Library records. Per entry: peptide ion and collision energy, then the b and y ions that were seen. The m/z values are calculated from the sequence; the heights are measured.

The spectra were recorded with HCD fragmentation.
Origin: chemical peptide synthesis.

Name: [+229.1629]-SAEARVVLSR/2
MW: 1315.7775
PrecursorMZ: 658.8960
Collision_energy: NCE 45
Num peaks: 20
175.119 999 y1
262.151 160 y2
317.202 280 b1
365.240 30 y6^2
372.714 230 b5^2
375.235 80 y3
388.239 220 b2
400.759 100 y7^2
422.248 80 b6^2
471.782 80 b7^2
474.303 110 y4
517.282 559 b3
528.324 90 b8^2
571.840 70 b9^2
573.372 130 y5
588.319 270 b4
744.420 100 b5
800.510 40 y7
843.489 50 b6
942.557 40 b7

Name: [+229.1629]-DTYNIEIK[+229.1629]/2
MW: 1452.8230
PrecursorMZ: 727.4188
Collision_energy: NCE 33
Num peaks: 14
345.197 759 b1
376.276 999 y1
446.245 400 b2
489.360 659 y2
609.308 260 b3
618.402 519 y3
723.351 649 b4
731.486 260 y4
836.435 320 b5
845.529 240 y5
965.478 500 b6
1008.593 150 y6
1078.562 220 b7
1109.640 180 y7

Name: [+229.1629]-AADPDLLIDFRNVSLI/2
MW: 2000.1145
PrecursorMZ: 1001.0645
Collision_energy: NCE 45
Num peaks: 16
245.186 20 y2
301.207 470 b1
372.244 270 b2
487.271 999 b3
699.351 430 b5
701.430 30 y6
812.435 180 b6
848.499 350 y7
925.519 80 b7
963.526 20 y8
1038.603 10 b8
1076.610 20 y9
1153.630 20 b9
1189.694 20 y10
1302.778 40 y11
1514.858 20 y13

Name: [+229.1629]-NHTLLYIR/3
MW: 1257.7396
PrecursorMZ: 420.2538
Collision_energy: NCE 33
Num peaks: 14
175.119 340 y1
241.140 559 b2^2
288.203 140 y2
291.664 529 b3^2
344.213 589 b1
348.206 100 b4^2
404.748 40 b5^2
451.266 699 y3
481.272 519 b2
564.350 999 y4
582.320 90 b3
677.434 460 y5
695.404 30 b4
778.482 100 y6

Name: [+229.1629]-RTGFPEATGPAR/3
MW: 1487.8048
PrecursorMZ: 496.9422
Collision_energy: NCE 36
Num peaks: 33
172.108 40 y3^2
175.119 729 y1
193.639 60 b1^2
200.619 20 y4^2
244.163 30 b2^2
246.156 30 y2
251.143 40 y5^2
272.674 160 b3^2
343.209 150 y3
346.208 250 b4^2
386.271 20 b1
394.734 200 b5^2
399.709 340 y8^2
400.230 480 y4
459.256 749 b6^2
494.774 310 b7^2
501.278 599 y5
544.340 70 b3
545.298 220 b8^2
572.315 959 y6
573.809 999 b9^2
622.335 170 b10^2
657.854 280 b11^2
691.409 180 b4
701.358 549 y7
798.410 649 y8
917.504 120 b6
945.479 50 y9
988.541 40 b7
1002.500 70 y10
1089.589 20 b8
1103.548 60 y11
1146.610 120 b9

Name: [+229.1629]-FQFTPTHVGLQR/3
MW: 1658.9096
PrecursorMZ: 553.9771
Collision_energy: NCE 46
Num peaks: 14
175.119 310 y1
303.178 50 y2
355.209 40 y6^2
377.239 519 b1
416.262 30 y3
473.283 420 y4
505.297 999 b2
572.352 340 y5
652.366 330 b3
709.410 260 y6
753.413 210 b4
810.458 70 y7
907.511 130 y8
951.514 50 b6

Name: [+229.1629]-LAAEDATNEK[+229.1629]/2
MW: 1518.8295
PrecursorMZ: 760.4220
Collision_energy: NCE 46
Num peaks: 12
343.254 999 b1
376.276 500 y1
414.291 719 b2
485.328 320 b3
505.318 170 y2
614.371 210 b4
619.361 140 y3
720.409 100 y4
729.398 639 b5
791.446 130 y5
800.435 140 b6
906.473 50 y6

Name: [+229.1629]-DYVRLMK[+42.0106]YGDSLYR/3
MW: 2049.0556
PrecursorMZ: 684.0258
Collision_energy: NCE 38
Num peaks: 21
175.119 999 y1
338.182 70 y2
345.197 280 b1
382.219 150 b4^2
508.260 210 b2
538.298 889 y4
589.334 120 b7^2
607.329 130 b3
670.865 70 b8^2
699.376 60 b9^2
710.347 350 y6
756.890 709 b10^2
800.406 370 b11^2
853.440 220 y13^2
856.948 190 b12^2
873.410 310 y7
938.479 60 b13^2
1007.555 180 b6
1043.516 150 y8
1174.556 110 y9
1287.640 90 y10